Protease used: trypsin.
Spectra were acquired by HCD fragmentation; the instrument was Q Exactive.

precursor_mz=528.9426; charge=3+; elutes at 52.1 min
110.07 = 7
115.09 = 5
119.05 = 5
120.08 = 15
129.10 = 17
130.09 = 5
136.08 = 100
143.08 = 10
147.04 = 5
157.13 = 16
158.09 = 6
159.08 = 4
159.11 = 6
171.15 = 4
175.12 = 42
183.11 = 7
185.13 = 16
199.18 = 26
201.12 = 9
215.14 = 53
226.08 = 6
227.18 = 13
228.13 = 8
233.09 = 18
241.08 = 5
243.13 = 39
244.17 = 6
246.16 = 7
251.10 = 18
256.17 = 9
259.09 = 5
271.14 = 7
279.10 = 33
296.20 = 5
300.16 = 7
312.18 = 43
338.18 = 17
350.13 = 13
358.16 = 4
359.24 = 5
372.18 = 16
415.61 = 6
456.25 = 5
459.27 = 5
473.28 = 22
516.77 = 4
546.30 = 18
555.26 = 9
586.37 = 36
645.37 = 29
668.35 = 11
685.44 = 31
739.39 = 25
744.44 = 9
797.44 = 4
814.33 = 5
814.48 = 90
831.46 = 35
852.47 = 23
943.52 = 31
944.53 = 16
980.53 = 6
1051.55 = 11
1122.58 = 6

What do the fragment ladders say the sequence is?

Charge 3+ and m/z 528.9426 put the neutral mass of the precursor at 1583.806 Da.

y series from the C-terminal end, starting value H2O + H+ (19.018):
y1 175.12: +156.10 = R
y2 312.18: +137.06 = H
y4 555.26: +243.08 = a gap (could be D + Q, or E + N, in either order)
y5 668.35: +113.09 = L/I
y6 739.39: +71.04 = A
y7 852.47: +113.08 = L/I
y8 980.53: +128.06 = Q
y9 1051.55: +71.02 = A
y10 1122.58: +71.03 = A
Intact peptide (MH+) less the final y ion: 462.23 = residues not identified by this step

Stepping through the b ions from the N-terminus, beginning from a proton (1.007):
b2 279.10: +278.09 = a gap (could be D + Y, or F + M, or M + M(+15.99), in either order)
b3 350.13: +71.03 = A

Across the two ladders, b 350.13 to the complement of y 1122.58: 113.11 = L/I

Sequence with mass gaps: {278.09}ALAAQLAL{243.08}HR. I and L are not distinguished.

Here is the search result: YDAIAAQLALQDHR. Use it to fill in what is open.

278.09 Da is YD, whose residues add up to 278.090.
243.08 Da is QD, whose residues add up to 243.086.
The peptide's calculated mass is 1583.806 Da.

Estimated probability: 99%
Interpreted peaks: imm. H at 110.07 | imm. Y at 136.08 | y1-NH3 at 158.09 | y1 at 175.12 | a2 at 251.10 | AIA internal at 256.17 | AAQ internal at 271.14 | b2 at 279.10 | DAI internal at 300.16 | y2 at 312.18 | b3 at 350.13 | y4 at 555.26 | y5 at 668.35 | y6 at 739.39 | y7 at 852.47 | y8 at 980.53 | y9 at 1051.55 | y10 at 1122.58